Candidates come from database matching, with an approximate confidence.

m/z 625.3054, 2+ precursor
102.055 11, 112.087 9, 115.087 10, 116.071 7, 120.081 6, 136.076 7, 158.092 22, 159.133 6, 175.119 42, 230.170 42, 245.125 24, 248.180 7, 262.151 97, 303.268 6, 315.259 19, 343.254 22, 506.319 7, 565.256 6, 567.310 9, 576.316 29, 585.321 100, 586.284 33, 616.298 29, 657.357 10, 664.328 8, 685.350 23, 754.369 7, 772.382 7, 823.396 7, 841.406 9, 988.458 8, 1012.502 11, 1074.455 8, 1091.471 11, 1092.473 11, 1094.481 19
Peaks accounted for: [(175.119, "y1"), (262.151, "y2"), (565.256, "y5"), (664.328, "y6"), (343.254, "b1"), (586.284, "b2"), (685.350, "b3"), (772.382, "b4"), (988.458, "b6"), (158.092, "y1-NH3"), (245.125, "y2-NH3"), (754.369, "b4-H2O"), (841.406, "b5-H2O"), (315.259, "a1"), (657.357, "a3"), (576.316, "precursor-H3PO4²⁺"), (616.298, "precursor-H2O²⁺"), (102.055, "imm E"), (112.087, "imm R-NH3"), (136.076, "imm Y"), (230.170, "intact tag")]
Peptide call: (+229.16)-LY(+79.97)VSSESR
ID confidence: 99%
Mods: a TMT 6/10/11-plex tag on the N-terminus and phosphorylation on Y2
Chemical formula: C48[13C]4H86N12[15N]O20P
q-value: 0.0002
Organism: Homo sapiens

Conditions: The sample was sourced from Homo sapiens. Conditions of this sample: material: epithelial cells; health: HER2-positive breast cancer; extract: phosphotyrosine immunoprecipitation and IMAC phosphopeptide enrichment. The peptides result from digestion with trypsin. Spectra were recorded on Q Exactive using HCD fragmentation.